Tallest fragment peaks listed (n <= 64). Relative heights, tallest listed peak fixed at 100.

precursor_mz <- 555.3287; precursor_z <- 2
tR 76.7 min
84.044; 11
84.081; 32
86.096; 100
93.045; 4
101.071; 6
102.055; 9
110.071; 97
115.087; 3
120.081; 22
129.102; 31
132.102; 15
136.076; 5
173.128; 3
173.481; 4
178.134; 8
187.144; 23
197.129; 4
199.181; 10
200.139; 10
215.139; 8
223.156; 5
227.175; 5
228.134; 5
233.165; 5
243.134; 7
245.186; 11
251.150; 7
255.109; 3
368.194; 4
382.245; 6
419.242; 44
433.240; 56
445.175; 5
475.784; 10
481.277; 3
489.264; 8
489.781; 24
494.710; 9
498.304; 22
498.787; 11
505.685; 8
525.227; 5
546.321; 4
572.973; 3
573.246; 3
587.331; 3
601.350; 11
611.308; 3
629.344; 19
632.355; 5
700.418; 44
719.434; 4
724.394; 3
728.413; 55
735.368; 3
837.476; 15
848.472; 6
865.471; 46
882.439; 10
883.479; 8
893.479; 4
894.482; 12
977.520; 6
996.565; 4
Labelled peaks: 132.10 [y1 +L]; 245.19 [y2 +L]; 382.25 [y3 +H]; 883.48 [y7]; 996.57 [y8 +L]; 498.79 [y8^2+]; 227.18 [b2 +LL]; 498.30 [b4 +DR]; 629.34 [b5 +M]; 728.41 [b6 +V]; 865.47 [b7 +H]; 433.24 [b7^2+]; 489.78 [b8^2+ +L]; 481.28 [b4-NH3]; 199.18 [a2]; 601.35 [a5]; 700.42 [a6]; 837.48 [a7]; 546.32 [precursor-H2O^2+]; 223.16 [int HL-CO]; 251.15 [int HL]; 86.10 [Imm-L/I]; 110.07 [Imm-H]
Candidates:
#1 LLDRMVHLL: secure
Formula: C50H88N14O12S; Monoisotopic mass: 1108.6427 Da; Matched intensity: 62%; Protein match: Negative elongation factor C/D (NELFCD, Q8IXH7); Location: 496-504; Precursor neutral mass: 1108.643 Da; Order not fixed by the main ion series: D3-R4

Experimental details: The specimen is from Homo sapiens. Experimental condition: run type: fraction series; strain: SK-N-MC expressing HLA-A*02:01; material: cells; health: Ewing sarcoma; treatment: interferon gamma; dose: 100 IU/mL; time: 24 h; extract: HLA class I peptides (bb7.2 immunoprecipitation); fraction: 10. Peptides analyzed as is, no protease digest. Acquired on Orbitrap Fusion with HCD.